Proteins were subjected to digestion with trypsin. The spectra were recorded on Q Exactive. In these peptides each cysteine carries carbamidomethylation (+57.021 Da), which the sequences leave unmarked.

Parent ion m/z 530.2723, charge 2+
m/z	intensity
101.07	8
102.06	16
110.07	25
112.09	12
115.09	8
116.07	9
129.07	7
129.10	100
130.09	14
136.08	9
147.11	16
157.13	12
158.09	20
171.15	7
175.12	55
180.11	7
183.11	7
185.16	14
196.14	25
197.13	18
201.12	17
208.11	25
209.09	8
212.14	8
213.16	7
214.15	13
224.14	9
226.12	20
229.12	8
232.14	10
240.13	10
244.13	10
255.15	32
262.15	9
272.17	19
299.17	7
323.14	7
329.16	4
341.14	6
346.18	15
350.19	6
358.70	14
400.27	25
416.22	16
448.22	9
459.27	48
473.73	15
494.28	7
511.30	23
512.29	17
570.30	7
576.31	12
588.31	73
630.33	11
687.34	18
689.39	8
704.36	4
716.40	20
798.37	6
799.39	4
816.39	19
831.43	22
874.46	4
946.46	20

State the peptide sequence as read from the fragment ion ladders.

Neutral mass 1058.530 Da (precursor m/z 530.2723, 2+).

y series from the C-terminal end, starting value H2O + H+ (19.018):
y1 175.12: +156.10 = R
y2 232.14: +57.02 = G
y3 346.18: +114.04 = N
y4 459.27: +113.09 = L/I
y5 588.31: +129.04 = E
y6 716.40: +128.09 = K
y7 831.43: +115.03 = D
y8 946.46: +115.03 = D
MH+ exceeds the last y ion by 113.08, corresponding to L/I

The peptide in the match is IDDKELNGR, at 1058.536 Da by calculation. The ladders do not distinguish L from I.

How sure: 99%
Labelled peaks: {"immonium E": 102.06, "immonium R-NH3": 112.09, "y1-NH3": 158.09, "y1": 175.12, "a2": 201.12, "b2": 229.12, "y2": 232.14, "y3-NH3": 329.16, "y3": 346.18, "y6-NH3++": 350.19, "y6++": 358.70, "y7++": 416.22, "y4": 459.27, "y8++": 473.73, "y5-H2O": 570.30, "y5": 588.31, "y6": 716.40, "y7": 831.43, "y8": 946.46}